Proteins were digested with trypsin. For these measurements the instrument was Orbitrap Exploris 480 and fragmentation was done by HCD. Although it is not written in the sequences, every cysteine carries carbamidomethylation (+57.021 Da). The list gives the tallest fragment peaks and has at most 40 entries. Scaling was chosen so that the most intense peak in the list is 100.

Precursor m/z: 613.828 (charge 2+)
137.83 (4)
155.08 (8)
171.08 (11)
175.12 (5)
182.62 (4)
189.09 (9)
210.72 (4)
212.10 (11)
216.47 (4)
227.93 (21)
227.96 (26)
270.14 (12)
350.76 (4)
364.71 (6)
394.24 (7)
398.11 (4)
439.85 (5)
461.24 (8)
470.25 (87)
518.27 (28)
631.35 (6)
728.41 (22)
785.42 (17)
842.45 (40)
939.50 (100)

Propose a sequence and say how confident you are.
STVPGGPIGGQTR 99%

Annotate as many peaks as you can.
175.12 y(1)+, 461.24 y(4)+, 518.27 y(5)+, 631.35 y(6)+, 728.41 y(7)+, 364.71 y(7)++, 785.42 y(8)+, 842.45 y(9)+, 939.50 y(10)+, 470.25 y(10)++, 189.09 b(2)+, 171.08 b(2)-H2O+, 270.14 b(3)-H2O+, 155.08 internal-PG, 212.10 internal-PGG

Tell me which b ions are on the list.
b2.

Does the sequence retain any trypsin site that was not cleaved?
No site was missed.